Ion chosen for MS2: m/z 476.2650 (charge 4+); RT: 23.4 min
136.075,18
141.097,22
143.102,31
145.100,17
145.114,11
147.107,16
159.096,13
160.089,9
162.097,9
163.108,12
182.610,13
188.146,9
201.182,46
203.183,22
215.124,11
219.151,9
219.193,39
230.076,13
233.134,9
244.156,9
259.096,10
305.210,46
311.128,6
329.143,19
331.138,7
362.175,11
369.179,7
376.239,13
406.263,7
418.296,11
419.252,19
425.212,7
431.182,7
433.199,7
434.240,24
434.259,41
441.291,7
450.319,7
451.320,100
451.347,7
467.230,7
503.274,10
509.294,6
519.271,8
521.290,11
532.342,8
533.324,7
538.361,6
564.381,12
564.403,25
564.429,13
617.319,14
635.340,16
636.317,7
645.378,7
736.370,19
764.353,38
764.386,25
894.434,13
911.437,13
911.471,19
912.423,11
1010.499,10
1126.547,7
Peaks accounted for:
362.18 internal-FVD
406.26 a1
434.26 b1
451.32 y1
503.27 b2-H2O
521.29 b2
564.40 y2
617.32 b3-H2O
635.34 b3
764.39 b4
894.43 b5-NH3
911.44 b5
1010.50 b6
Call: [+304.2054]-ESNEFVDNVLK[+304.2054] (99%)
Modifications: an iTRAQ 8-plex tag on the N-terminus and an iTRAQ 8-plex tag on K11
Molecular formula: C70[13C]14H136N20[15N]2O27
Error: -2.5 ppm
Cleavages seen: 8 of 10
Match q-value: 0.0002
Precursor neutral mass: 1901.031 Da

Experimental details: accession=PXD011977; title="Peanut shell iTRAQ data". The analysed material came from Arachis hypogaea. Peptides were produced with trypsin as the protease. Note that the instrument was TripleTOF 5600.